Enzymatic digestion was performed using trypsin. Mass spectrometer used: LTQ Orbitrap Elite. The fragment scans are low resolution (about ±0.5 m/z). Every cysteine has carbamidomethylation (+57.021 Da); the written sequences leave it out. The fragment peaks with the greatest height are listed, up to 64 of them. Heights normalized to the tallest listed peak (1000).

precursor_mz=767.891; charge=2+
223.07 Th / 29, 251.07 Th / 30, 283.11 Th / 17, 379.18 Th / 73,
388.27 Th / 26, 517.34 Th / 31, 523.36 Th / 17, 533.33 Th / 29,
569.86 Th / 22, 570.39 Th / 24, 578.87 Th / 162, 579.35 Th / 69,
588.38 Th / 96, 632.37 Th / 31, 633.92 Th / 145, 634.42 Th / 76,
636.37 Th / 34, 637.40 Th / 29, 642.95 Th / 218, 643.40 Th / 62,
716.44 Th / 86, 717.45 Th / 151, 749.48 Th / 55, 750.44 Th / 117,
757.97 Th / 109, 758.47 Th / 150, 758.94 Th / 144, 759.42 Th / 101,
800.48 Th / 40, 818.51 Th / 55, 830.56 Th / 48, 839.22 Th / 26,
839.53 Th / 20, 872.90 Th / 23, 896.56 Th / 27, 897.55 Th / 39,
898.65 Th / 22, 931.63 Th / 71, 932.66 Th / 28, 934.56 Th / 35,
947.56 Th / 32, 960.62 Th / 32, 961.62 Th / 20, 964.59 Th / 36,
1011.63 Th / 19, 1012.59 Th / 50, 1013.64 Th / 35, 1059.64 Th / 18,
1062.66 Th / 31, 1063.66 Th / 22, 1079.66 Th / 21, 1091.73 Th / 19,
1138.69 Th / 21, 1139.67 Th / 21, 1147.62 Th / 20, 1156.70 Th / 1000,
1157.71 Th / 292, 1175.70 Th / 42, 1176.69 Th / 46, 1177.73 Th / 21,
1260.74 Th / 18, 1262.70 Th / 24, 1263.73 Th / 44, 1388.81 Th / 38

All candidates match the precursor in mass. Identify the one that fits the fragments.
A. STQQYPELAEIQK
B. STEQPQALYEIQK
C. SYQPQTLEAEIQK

Answer: C
Matched b and y fragment ions: 8 for A, 5 for B and 17 for C.

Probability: 0.99
Fragment assignments:
251.07,b2+
379.18,b3+
388.27,y3+
517.34,y4+
570.39,y5-H2O+
578.87,y10++
588.38,y5+
633.92,y11-H2O++
642.95,y11++
717.45,y6+
758.94,precursor-H2O++
800.48,b7-H2O+
818.51,b7+
830.56,y7+
931.63,y8+
932.66,y8+ 13C
947.56,b8+
1059.64,y9+
1138.69,y10-H2O+
1147.62,b10+
1156.70,y10+
1157.71,y10+ 13C
1260.74,b11+
1388.81,b12+